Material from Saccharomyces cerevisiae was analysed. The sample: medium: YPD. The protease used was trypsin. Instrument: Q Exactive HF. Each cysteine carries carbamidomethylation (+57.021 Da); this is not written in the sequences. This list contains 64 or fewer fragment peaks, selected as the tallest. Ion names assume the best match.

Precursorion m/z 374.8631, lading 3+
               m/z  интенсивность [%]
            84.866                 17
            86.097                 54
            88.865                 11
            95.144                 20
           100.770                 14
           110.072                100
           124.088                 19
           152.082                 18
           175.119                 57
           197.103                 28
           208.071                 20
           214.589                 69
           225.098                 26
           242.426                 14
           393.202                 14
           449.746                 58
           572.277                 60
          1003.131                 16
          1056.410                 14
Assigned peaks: 175.12 y1; 572.28 y5; 393.20 y7++; 449.75 y8++; 225.10 b2; 197.10 a2; 86.10 immonium L/I; 110.07 immonium H
Peptide: SHLGRPNGER
Posterior probability: 90%
Not ruled out: none in contention
Calculated mass: 1121.5690 Da
Protein: Phosphoglycerate kinase (PGK1, P00560)
Species: Saccharomyces cerevisiae
Neutral mass: 1121.567 Da
Peptide ends: one end was not made by the enzyme
Order not fixed by the main ion series: S1-H2, G4-R5, P6-E9